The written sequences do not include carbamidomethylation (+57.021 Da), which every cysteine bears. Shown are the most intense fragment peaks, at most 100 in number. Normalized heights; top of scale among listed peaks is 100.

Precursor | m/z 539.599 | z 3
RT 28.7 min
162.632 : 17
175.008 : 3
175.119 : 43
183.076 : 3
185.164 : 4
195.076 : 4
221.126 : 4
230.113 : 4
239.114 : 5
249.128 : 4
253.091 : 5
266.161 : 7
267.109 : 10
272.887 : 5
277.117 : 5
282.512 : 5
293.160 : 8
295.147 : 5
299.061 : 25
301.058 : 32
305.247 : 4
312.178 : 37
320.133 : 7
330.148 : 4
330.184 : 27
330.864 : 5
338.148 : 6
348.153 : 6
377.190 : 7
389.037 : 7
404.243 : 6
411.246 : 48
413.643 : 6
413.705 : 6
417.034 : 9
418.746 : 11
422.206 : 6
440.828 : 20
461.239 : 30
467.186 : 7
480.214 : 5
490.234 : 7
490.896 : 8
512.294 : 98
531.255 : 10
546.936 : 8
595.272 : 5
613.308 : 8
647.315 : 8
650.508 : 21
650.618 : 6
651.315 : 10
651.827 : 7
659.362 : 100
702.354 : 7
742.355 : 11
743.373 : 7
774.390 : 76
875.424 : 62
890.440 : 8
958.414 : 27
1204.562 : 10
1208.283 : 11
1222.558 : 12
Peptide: KHEAFETDFTVHR
P(correct): 0.99
Competing matches: none close
PTMs: none; Chemical formula: C72H105N21O22; Calculated mass: 1615.7743 Da; Share of listed intensity explained: 51%; Backbone bonds with an ion: 9 of 12; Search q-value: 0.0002; Residues the ladder does not order: K1-H2, E3-F5
Ions assigned: 175.119 -> y1; 239.114 -> internal HE-CO; 266.161 -> b2; 267.109 -> internal HE; 277.117 -> internal FE; 312.178 -> y2; 320.133 -> internal HEA-H2O; 330.184 -> y5(2+); 338.148 -> internal HEA; 348.153 -> internal EAF; 377.190 -> b3-H2O; 411.246 -> y3; 422.206 -> b7(2+); 512.294 -> y4; 613.308 -> b5; 659.362 -> y5; 742.355 -> b6; 774.390 -> y6

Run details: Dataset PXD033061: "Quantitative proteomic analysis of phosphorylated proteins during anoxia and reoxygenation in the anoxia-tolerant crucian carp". Biological source: Carassius carassius. Sample conditions: material: brain; extract: phosphopeptides (TiO2 enrichment). The sample was digested using trypsin. MS instrument: Q Exactive.